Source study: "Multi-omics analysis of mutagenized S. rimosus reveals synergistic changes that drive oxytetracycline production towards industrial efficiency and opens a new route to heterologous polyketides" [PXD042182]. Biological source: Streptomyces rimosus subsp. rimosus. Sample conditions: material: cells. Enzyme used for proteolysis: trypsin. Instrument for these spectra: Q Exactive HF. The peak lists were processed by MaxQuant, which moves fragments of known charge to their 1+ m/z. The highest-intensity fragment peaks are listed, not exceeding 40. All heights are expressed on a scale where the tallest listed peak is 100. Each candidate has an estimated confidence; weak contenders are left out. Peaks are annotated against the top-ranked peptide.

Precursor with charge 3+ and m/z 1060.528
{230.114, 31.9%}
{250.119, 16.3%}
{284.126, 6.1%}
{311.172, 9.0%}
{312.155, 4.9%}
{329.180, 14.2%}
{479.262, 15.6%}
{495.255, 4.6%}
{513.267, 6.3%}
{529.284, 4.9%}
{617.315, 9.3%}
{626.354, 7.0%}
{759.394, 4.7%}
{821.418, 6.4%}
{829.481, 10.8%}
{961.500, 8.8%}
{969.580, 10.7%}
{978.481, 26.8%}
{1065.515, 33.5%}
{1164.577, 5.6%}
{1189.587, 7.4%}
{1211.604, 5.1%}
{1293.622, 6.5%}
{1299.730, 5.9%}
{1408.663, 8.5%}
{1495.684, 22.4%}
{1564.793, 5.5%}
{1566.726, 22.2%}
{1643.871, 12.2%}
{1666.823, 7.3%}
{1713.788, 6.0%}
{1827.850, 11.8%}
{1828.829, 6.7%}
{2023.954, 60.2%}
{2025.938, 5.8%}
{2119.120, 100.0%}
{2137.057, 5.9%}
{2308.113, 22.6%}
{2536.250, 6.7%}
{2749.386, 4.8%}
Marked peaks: 230.114 -> b2, 311.172 -> b3-H2O, 312.155 -> b3-NH3, 329.180 -> b3, 513.267 -> b5-H2O, 617.315 -> y5, 626.354 -> b6-H2O, 759.394 -> b7, 978.481 -> y8, 1065.515 -> y9, 1164.577 -> y10, 1293.622 -> y11, 1408.663 -> y12, 1495.684 -> y13, 1566.726 -> y14, 1713.788 -> y15, 1827.850 -> y16, 2023.954 -> y18, 2137.057 -> y19, 2308.113 -> y22, 2536.250 -> y24
Putative IDs:
* TQVTTLDIGGGLPVNFASDEVSPTYHAYAR [0.99]
Modifications: none; Chemical formula: C141H215N37O47; Theoretical neutral mass: 3178.5571 Da; Share of listed intensity explained: 57%; Bond coverage: 17 of 29; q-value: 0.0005; From protein: Diaminopimelate decarboxylase (lysA3, A0ABY3ZA96); Residues: 239-268; Precursor neutral mass: 3178.562 Da; Order not fixed by the main ion series: T1-Q2, T4-L6, P13-V14, P23-Y25, H26-R30